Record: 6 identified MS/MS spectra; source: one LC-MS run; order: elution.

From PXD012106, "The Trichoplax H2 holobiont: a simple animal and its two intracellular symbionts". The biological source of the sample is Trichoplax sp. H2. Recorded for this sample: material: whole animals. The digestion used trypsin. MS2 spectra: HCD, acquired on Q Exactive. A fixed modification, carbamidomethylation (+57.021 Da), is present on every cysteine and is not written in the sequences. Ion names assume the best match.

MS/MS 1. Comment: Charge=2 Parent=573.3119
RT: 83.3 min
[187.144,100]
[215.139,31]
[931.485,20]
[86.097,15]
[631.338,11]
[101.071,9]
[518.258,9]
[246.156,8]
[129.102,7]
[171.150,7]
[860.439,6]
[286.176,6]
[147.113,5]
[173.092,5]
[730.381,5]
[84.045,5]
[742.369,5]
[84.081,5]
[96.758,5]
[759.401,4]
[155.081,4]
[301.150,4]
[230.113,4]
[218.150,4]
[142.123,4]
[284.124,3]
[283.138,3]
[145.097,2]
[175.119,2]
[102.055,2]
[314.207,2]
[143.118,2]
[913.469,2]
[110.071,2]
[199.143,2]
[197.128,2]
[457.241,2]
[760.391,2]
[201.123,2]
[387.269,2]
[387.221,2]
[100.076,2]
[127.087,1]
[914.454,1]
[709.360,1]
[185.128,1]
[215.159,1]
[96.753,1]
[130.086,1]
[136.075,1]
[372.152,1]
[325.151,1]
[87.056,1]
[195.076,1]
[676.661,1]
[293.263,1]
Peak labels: 147.11: y1, 218.15: y2, 518.26: y5, 631.34: y6, 759.40: y7, 860.44: y8, 931.49: y9, 215.14: b2, 286.18: b3, 387.22: b4, 129.10: y1-H2O, 130.09: y1-NH3, 201.12: y2-NH3, 742.37: y7-NH3, 913.47: y9-H2O, 914.45: y9-NH3, 457.24: y9-H2O++, 197.13: b2-H2O, 187.14: a2, 145.10: internal AT-CO, 155.08: internal AT-H2O, 173.09: internal AT, 185.13: internal IA, 230.11: internal TQ, 283.14: internal ATQ-H2O, 301.15: internal ATQ, 372.15: internal GNEA, 84.05: E-H2O immonium, 84.08: K-NH3 immonium, 86.10: L/I immonium, 87.06: N immonium, 101.07: Q immonium, 102.06: E immonium
Match: TIATQIGNEAK (confidence 99%)

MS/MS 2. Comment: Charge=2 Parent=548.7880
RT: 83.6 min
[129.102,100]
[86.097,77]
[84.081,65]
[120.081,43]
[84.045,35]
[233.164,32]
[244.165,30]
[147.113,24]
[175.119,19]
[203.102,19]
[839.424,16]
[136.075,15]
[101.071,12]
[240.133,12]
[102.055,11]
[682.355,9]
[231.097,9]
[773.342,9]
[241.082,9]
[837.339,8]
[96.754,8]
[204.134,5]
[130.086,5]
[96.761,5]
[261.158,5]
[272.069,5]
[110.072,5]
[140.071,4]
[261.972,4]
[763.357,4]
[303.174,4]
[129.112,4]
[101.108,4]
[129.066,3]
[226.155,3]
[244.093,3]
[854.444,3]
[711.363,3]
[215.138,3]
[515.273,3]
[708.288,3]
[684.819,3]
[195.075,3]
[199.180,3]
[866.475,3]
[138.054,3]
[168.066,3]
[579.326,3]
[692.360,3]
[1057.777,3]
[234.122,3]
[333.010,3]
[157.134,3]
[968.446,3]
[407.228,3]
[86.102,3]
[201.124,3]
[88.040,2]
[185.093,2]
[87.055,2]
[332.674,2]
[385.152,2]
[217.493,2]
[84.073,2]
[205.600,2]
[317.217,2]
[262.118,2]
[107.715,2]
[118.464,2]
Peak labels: 147.11: y1, 244.17: y2, 407.23: y3, 692.36: y6, 839.42: y7, 129.10: y1-H2O, 130.09: y1-NH3, 226.16: y2-H2O, 240.13: b2-H2O, 101.11: a1, 84.05: E-H2O immonium, 84.08: K-NH3 immonium, 102.06: E immonium, 120.08: F immonium, 136.08: Y immonium
Match: KEFGVEYPK (confidence 99%)

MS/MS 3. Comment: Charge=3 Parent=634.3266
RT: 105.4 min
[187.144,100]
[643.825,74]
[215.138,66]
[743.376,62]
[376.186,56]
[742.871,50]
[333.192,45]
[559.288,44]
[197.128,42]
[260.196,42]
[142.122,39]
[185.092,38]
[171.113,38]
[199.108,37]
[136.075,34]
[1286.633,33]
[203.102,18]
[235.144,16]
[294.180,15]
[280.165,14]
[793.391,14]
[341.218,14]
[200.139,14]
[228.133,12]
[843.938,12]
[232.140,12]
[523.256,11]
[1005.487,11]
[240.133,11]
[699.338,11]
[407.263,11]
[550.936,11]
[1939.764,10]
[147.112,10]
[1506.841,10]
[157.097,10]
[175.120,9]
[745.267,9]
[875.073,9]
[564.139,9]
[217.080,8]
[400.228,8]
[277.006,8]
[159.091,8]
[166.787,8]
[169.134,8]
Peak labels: 147.11: y1, 333.19: y2, 559.29: y4, 1286.63: y11, 643.83: y11++, 742.87: y13++, 793.39: y14++, 215.14: b2, 197.13: b2-H2O, 187.14: a2, 171.11: internal TP-CO, 185.09: internal TT-H2O, 199.11: internal TP, 200.14: internal KA, 203.10: internal TT, 159.09: W immonium, 743.38: y13++ M+1
Match: ITTTPTPTSNKAEPEWK (confidence 90%)

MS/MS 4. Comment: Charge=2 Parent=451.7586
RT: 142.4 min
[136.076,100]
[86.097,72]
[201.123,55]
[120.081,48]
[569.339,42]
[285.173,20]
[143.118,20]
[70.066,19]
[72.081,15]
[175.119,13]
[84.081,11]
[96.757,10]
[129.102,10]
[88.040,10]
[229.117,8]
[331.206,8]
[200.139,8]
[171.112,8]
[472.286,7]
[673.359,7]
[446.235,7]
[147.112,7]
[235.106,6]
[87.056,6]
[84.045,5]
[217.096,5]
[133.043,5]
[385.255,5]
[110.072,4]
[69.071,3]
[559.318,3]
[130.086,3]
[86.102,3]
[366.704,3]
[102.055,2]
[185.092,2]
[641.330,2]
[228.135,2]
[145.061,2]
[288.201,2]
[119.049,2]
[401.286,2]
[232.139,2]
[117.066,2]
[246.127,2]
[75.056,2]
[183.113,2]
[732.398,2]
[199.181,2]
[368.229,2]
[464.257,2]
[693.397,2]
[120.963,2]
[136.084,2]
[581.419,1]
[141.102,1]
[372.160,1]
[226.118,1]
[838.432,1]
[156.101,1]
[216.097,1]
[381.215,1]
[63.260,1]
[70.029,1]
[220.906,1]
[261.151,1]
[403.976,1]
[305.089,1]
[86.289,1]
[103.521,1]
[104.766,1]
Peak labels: 175.12: y1, 288.20: y2, 385.26: y3, 472.29: y4, 569.34: y5, 285.17: y5++, 732.40: y6, 366.70: y6++, 171.11: b2, 368.23: y3-NH3, 228.14: y4-NH3++, 143.12: a2, 185.09: internal PS, 70.07: P immonium, 86.10: L/I immonium, 136.08: Y immonium
Match: GLYPSPLR (confidence 99%)

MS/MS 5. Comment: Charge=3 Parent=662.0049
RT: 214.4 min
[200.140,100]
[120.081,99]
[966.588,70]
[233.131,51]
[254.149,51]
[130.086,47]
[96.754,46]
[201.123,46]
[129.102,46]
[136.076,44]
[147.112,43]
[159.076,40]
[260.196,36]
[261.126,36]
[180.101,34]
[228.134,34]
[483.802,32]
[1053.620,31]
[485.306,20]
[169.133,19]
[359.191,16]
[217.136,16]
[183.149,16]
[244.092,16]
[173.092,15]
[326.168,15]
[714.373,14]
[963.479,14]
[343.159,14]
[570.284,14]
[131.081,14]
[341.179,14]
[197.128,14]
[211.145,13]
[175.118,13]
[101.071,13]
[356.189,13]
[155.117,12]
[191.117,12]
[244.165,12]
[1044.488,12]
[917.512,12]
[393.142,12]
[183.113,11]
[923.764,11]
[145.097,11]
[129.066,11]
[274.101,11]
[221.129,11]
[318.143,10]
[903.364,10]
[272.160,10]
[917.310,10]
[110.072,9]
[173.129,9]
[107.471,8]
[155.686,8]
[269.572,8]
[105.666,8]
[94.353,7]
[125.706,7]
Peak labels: 147.11: y1, 260.20: y2, 485.31: y5, 714.37: y7, 1044.49: y11, 228.13: b2, 356.19: b3, 570.28: b5, 129.10: y1-H2O, 130.09: y1-NH3, 200.14: a2, 274.10: internal TGD, 343.16: internal QDV, 101.07: Q immonium
Match: NIQDVVAVTGDGTNDGPALK (confidence 90%)
Probably co-isolated: ASISPSVNPLVLK/2 at m/z 662.90, with 159.08: b2, 272.16: b3, 359.19: b4, 966.59: y9, 1053.62: y10

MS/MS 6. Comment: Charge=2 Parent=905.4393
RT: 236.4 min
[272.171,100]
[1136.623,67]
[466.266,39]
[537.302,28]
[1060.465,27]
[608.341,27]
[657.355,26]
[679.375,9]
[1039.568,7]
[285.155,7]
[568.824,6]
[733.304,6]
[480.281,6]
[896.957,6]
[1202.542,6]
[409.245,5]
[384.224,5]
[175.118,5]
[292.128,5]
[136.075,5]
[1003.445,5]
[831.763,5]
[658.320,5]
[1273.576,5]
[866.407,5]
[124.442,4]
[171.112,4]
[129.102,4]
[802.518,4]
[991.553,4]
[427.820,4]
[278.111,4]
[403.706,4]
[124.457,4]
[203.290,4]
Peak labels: 175.12: y1, 272.17: y2, 733.30: y7, 1003.45: y10, 1060.47: y11, 1202.54: y13, 1273.58: y14, 409.25: b4, 466.27: b5, 537.30: b6, 608.34: b7, 679.38: b8, 171.11: internal LG, 285.16: internal AAAA
Match: [-17.0265]-QALLGAAAAGGNVGDSSDPR (confidence 99%)